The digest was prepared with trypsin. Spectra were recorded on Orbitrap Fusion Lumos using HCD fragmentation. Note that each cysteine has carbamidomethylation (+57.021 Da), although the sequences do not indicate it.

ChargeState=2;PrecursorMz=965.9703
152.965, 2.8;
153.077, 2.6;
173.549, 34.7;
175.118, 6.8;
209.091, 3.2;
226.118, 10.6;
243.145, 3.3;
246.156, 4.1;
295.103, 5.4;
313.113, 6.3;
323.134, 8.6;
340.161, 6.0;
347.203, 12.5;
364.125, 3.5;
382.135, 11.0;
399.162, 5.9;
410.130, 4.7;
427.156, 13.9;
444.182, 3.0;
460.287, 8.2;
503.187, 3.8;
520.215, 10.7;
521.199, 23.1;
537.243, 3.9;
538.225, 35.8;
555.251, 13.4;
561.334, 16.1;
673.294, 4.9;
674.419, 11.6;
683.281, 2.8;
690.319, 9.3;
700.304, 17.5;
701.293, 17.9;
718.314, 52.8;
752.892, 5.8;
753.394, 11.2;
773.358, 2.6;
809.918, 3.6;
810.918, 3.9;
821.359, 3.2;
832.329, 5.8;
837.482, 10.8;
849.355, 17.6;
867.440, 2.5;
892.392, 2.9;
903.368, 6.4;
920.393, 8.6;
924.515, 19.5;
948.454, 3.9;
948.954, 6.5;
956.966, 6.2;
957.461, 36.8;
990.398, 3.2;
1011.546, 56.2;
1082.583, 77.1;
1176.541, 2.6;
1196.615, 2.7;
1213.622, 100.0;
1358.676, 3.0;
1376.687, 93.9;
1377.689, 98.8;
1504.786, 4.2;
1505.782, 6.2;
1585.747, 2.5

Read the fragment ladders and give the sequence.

The precursor at m/z 965.9703 with charge 2+ has a neutral mass of 1929.926 Da.

The y series goes from the C-terminus, and its starting value is water plus a proton (19.018):
y1 175.118: +156.100 = R
y2 246.156: +71.038 = A
y3 347.203: +101.047 = T
y4 460.287: +113.084 = L/I
y5 561.334: +101.047 = T
y6 674.419: +113.085 = L/I
y7 837.482: +163.063 = Y
y8 924.515: +87.033 = S
y9 1011.546: +87.031 = S
y10 1082.583: +71.037 = A
y11 1213.622: +131.039 = M
y12 1376.687: +163.065 = Y
y13 1504.786: +128.099 = K
Subtract the last y ion from the whole peptide (MH+): 426.15 = an open gap

b series (read from the N-terminus; start 1.007, a proton):
b? 313.113: +312.106 = an open gap
b? 427.156: +114.043 = N
b? 555.251: +128.095 = K
b? 718.314: +163.063 = Y
b? 849.355: +131.041 = M
b? 920.393: +71.038 = A

So far the sequence reads <gap 312.106>NKYMASSYLTLTAR, with masses in place of the unread parts. Each L may be isoleucine.

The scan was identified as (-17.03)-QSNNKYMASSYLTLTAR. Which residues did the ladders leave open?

- (-17.03)-QSN: calculated 312.107, observed 312.106
Peptide mass: 1929.925 Da (calculated).

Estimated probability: 99%
Fragment matches: y1 at 175.118, NK internal at 243.145, y2 at 246.156, b3-H2O at 295.103, b3 at 313.113, y3 at 347.203, a4 at 399.162, b4-NH3 at 410.130, b4 at 427.156, y4 at 460.287, b5-H2O at 537.243, b5-NH3 at 538.225, b5 at 555.251, y5 at 561.334, y6 at 674.419, a6 at 690.319, b6-H2O at 700.304, b6-NH3 at 701.293, b6 at 718.314, y13^2 at 752.892, y14^2 at 809.918, a7 at 821.359, b7-NH3 at 832.329, y7 at 837.482, b7 at 849.355, a8 at 892.392, b8-NH3 at 903.368, b8 at 920.393, y8 at 924.515, parent-H2O^2 at 956.966, parent-NH3^2 at 957.461, b9-NH3 at 990.398, y9 at 1011.546, y10 at 1082.583, y11 at 1213.622, y12-H2O at 1358.676, y12 at 1376.687, y12 M+1 at 1377.689, y13 at 1504.786, y13 M+1 at 1505.782